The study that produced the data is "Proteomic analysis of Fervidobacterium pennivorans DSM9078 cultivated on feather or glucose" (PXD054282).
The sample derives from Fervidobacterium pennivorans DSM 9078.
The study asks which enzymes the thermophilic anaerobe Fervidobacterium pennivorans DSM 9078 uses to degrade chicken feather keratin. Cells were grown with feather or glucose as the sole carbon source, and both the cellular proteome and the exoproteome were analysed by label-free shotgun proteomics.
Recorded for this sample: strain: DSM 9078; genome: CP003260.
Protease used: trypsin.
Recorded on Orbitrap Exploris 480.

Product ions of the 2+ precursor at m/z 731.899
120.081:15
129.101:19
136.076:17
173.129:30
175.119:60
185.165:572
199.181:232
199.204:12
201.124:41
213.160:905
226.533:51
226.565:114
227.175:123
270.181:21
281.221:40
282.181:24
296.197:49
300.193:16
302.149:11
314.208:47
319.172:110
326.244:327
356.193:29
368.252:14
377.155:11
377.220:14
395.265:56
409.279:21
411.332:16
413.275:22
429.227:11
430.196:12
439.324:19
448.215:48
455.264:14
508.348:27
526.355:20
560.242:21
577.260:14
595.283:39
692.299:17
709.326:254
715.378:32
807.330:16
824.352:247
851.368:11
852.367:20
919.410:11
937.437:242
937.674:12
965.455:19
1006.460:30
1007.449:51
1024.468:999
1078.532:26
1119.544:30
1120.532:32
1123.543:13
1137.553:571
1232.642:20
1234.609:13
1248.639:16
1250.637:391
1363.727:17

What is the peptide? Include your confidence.
VIIISLDNFEGSR
Match probability: 99%

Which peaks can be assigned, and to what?
* 1024.468 = y9
* 213.160 = b2
* 185.165 = a2
* 1137.553 = y10
* 1250.637 = y11
* 326.244 = b3
* 709.326 = y6
* 824.352 = y7
* 937.437 = y8
* 199.181 = int. II-CO
* 227.175 = int. II
* 319.172 = y3
* 175.119 = y1
* 1007.449 = y9-NH3
* 296.197 = int. IIS-H2O
* 448.215 = y4
* 314.208 = int. IIS
* 201.124 = int. IS
* 595.283 = y5
* 1120.532 = y10-NH3
* 173.129 = int. IS-CO
* 1119.544 = y10-H2O
* 1006.460 = y9-H2O
* 508.348 = b5-H2O
* 526.355 = b5
* 439.324 = b4
* 1363.727 = y12
* 692.299 = y6-NH3
* 411.332 = a4
* 807.330 = y7-NH3
* 120.081 = imm(F)
* 430.196 = int. SLDN
* 302.149 = y3-NH3

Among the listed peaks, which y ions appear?
y1, y3, y4, y5, y6, y7, y8, y9, y10, y11 and y12.